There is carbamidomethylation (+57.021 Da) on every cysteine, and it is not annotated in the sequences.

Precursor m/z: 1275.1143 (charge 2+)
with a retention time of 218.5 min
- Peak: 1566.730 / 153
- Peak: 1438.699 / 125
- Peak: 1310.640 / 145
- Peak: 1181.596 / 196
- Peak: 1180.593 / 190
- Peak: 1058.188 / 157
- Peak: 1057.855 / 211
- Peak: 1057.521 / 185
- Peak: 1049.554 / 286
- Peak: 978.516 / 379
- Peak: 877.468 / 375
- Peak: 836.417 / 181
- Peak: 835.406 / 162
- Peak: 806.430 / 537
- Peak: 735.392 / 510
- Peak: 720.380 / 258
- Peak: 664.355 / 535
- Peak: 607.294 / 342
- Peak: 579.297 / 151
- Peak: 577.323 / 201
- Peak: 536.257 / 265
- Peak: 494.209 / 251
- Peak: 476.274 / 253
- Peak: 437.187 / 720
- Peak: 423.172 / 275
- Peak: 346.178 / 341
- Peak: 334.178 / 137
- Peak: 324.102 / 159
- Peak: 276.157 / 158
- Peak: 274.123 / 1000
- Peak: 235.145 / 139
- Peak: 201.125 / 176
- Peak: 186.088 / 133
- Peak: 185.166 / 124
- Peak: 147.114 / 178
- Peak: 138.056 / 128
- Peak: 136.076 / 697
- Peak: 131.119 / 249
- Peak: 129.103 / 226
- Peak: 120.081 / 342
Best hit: LCYVALDFEQEMATAAASTSLEK with an M+1 precursor, 0.85
Modifications: only the fixed ones
Monoisotopic mass: 2547.1873 Da
Explained intensity: 83%
Cleavages seen: 18 of 22
Source protein: Actin, muscle-type A1 (P07836)
Protein positions: 217-239
Residues the ladder does not order: L1-C2, E9-E11, S20-L21
Fragment annotation:
147.114 y1
276.157 y2
476.274 y4
577.323 y5
664.355 y6
735.392 y7
806.430 y8
877.468 y9
978.516 y10
1049.554 y11
1180.593 y12
1566.730 y15
274.123 b2
437.187 b3
536.257 b4
607.294 b5
720.380 b6
835.406 b7
129.103 y1-18
579.297 a5
201.125 internal-SL
324.102 internal-CY
334.178 internal-YVA
423.172 internal-CYV
494.209 internal-CYVA
120.081 imm. F
136.076 imm. Y
836.417 b7 M+1
1181.596 y12 M+1

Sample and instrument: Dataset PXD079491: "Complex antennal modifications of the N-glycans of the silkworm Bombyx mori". In terms of species, the sample is from Bombyx mori. Sample details: extract: HILIC glycopeptide enrichment, trypsin in-solution digest. Enzymatic digestion was performed using trypsin. Which instrument and fragmentation? Q Exactive HF and HCD.